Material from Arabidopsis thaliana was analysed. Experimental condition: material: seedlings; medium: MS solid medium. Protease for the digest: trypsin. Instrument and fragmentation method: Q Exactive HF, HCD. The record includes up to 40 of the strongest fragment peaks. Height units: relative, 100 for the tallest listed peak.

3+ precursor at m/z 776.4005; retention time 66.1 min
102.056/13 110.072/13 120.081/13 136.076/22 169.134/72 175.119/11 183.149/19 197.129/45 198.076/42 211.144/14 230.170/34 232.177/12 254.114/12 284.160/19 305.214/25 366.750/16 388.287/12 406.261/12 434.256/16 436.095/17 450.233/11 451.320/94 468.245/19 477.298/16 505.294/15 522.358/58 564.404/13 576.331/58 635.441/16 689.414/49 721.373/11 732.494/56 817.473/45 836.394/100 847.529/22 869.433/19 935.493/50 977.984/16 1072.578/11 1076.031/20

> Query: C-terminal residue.
Lysine (K).

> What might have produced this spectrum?
1. (+304.21)-EAALQC(+57.02)C(+57.02)DEVDPLAK(+304.21) (confidence 0.99)

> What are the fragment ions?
[(102.056, "Imm-E"), (183.149, "internal-PL-CO"), (211.144, "internal-PL"), (305.214, "whole tag"), (366.750, "y4(2+)"), (406.261, "a1"), (434.256, "b1"), (436.095, "internal-C(+57.02)C(+57.02)D"), (451.320, "y1"), (477.298, "a2"), (505.294, "b2"), (522.358, "y2"), (576.331, "b3"), (635.441, "y3"), (689.414, "b4"), (732.494, "y4"), (817.473, "b5")]